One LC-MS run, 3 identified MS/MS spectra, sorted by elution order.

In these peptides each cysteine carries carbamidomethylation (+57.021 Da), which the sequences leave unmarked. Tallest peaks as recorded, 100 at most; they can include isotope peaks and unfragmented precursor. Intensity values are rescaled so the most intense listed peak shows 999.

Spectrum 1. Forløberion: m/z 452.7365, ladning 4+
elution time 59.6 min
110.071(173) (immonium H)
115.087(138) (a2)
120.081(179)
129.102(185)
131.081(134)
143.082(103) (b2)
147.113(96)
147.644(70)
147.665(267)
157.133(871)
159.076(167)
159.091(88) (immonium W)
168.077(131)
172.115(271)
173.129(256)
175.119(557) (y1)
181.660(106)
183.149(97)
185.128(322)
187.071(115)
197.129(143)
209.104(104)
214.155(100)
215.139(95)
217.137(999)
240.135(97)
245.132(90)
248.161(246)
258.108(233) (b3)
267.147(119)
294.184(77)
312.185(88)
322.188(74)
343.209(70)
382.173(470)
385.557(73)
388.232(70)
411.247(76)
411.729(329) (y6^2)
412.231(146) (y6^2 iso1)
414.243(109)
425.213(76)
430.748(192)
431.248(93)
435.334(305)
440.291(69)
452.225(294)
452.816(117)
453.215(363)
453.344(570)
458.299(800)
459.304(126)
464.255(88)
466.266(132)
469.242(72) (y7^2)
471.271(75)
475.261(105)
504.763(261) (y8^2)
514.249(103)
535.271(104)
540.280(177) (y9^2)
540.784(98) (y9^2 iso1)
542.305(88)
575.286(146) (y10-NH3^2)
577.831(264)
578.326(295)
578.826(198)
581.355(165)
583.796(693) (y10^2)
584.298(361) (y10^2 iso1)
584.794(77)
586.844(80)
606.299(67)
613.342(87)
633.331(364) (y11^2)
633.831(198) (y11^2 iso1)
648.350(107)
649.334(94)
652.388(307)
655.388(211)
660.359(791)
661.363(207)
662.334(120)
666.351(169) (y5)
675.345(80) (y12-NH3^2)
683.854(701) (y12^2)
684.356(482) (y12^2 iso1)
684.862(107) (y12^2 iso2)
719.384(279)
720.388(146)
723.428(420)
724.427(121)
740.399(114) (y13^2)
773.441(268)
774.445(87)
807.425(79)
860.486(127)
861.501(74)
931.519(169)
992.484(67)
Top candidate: AADAITVSAADRPAHWR
Estimated probability: 0.99
Intensity explained: 28%
Cleavages seen: 12 of 16
Further peaks fit a co-eluting peptide: ALQIAHAAGLVHR, 3+, precursor 452.93. Ions: 185.128 b2; 411.247 y3; 581.355 y5; 652.388 y6; 723.428 y7; 860.486 y8; 931.519 y9

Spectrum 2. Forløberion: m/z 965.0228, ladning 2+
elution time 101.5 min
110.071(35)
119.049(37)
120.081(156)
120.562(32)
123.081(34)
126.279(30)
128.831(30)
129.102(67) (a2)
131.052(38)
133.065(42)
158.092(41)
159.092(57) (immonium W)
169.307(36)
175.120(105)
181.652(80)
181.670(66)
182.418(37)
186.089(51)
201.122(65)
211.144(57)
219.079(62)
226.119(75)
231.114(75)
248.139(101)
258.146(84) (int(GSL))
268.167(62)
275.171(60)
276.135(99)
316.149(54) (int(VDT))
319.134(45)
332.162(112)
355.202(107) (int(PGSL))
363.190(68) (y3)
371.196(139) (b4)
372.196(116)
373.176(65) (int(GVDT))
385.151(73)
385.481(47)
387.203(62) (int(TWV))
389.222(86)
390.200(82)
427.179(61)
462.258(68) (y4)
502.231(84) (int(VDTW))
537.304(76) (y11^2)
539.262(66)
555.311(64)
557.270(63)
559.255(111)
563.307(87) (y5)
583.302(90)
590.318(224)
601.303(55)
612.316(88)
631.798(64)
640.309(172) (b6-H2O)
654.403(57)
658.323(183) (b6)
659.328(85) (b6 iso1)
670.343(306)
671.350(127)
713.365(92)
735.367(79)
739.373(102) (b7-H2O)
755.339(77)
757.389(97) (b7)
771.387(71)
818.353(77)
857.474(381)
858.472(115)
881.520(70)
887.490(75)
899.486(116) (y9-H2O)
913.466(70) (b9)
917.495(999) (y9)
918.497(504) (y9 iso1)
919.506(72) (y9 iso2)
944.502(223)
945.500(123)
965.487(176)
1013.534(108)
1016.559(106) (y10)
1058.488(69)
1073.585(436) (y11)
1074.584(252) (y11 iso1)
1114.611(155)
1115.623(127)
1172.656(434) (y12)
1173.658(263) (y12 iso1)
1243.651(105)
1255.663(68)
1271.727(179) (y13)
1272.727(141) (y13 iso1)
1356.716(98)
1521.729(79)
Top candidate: VGVDTWVVGVPGSLTVDTK
Estimated probability: 0.95
Intensity explained: 47%
Cleavages seen: 9 of 18

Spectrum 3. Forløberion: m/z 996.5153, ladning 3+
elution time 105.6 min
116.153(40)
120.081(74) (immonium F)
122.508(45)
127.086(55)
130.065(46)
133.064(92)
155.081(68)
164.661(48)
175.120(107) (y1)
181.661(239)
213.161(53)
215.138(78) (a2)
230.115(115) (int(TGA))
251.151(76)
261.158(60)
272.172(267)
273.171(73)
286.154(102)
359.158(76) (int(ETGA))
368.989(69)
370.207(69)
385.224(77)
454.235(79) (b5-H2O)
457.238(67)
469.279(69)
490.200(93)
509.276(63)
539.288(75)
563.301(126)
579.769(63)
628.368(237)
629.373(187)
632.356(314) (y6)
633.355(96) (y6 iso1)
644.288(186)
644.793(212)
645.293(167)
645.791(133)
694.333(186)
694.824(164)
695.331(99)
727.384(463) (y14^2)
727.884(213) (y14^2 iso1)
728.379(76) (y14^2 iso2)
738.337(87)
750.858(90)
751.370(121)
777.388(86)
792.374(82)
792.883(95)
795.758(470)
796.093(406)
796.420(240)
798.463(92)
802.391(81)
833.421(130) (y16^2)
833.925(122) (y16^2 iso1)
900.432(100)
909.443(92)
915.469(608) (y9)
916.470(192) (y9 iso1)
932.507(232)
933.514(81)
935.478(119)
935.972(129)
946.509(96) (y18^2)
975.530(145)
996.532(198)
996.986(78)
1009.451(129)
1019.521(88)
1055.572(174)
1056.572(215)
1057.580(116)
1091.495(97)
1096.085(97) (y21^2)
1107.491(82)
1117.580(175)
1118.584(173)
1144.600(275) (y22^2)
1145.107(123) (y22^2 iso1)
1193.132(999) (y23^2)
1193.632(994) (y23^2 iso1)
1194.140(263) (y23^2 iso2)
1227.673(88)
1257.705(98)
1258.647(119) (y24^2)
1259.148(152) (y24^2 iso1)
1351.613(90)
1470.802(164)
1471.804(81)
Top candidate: IETGAMPPGLELIPDVRPADPADVPGGFR
Estimated probability: 0.90
Intensity explained: 41%
Cleavages seen: 10 of 28

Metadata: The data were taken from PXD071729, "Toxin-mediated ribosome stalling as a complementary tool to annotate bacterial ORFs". The origin of the sample is Mycobacterium tuberculosis H37Rv. Digestion was done with trypsin. Analysis was carried out on Orbitrap Eclipse.